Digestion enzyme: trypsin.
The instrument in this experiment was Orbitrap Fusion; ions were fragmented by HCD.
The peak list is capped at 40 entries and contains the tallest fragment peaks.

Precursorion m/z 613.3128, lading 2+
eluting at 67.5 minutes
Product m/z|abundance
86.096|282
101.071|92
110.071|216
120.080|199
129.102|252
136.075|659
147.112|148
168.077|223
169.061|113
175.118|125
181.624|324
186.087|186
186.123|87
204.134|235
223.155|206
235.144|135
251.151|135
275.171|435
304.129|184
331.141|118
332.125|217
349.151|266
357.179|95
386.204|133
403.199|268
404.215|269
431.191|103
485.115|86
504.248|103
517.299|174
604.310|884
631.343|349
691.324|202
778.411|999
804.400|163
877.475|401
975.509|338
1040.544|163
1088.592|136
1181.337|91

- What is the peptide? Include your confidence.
  QGYVFNIEAGK [99%]

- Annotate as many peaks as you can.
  {"778.411": "y7", "604.310": "precursor-H2O^2", "136.075": "Imm-Y", "275.171": "y3", "877.475": "y8", "631.343": "y6", "86.096": "Imm-L/I", "404.215": "y4", "349.151": "b3", "129.102": "y1-H2O", "204.134": "y2", "168.077": "b2-H2O", "332.125": "b3-NH3", "691.324": "b6-H2O", "120.080": "Imm-F", "186.087": "b2", "517.299": "y5", "804.400": "b7-H2O", "1040.544": "y9", "147.112": "y1", "386.204": "y4-H2O", "331.141": "b3-H2O", "169.061": "b2-NH3", "504.248": "internal-FNIE", "431.191": "b4-NH3", "357.179": "internal-NIE", "101.071": "a1", "186.123": "y2-H2O"}